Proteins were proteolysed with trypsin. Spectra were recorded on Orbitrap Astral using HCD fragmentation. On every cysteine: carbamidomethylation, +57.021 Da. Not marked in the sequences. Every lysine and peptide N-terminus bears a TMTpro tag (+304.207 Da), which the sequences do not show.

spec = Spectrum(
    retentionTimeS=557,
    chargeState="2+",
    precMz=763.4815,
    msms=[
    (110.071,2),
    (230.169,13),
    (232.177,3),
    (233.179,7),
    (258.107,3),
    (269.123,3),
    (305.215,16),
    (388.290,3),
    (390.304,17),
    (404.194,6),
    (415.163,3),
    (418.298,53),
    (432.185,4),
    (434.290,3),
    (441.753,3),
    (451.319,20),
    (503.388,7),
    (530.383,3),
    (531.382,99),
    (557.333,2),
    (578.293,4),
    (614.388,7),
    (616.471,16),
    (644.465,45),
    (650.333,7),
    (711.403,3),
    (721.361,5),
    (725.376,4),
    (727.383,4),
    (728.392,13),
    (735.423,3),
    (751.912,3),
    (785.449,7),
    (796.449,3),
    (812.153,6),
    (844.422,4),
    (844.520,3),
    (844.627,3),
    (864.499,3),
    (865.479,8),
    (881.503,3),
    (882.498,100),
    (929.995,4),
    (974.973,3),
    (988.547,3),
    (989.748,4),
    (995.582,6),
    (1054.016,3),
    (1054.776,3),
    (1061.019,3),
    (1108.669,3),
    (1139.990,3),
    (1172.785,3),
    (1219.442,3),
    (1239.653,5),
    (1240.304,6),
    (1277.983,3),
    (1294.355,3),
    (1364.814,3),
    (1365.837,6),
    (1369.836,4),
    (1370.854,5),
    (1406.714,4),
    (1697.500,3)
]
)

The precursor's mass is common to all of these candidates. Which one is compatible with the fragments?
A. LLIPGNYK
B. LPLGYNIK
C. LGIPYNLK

A
Count of matched b and y ions: 10 for A, 3 for B and 3 for C.

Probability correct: 99%
Annotated peaks:
269.12 → int(PGN)
305.22 → whole tag
390.30 → a1+
418.30 → b1+
432.19 → int(PGNY)
434.29 → y1-NH3+
441.75 → y5++
451.32 → y1+
503.39 → a2+
531.38 → b2+
614.39 → y2+
616.47 → a3+
644.47 → b3+
711.40 → y3-NH3+
785.45 → y4+
865.48 → y5-NH3+
882.50 → y5+
995.58 → y6+
1108.67 → y7+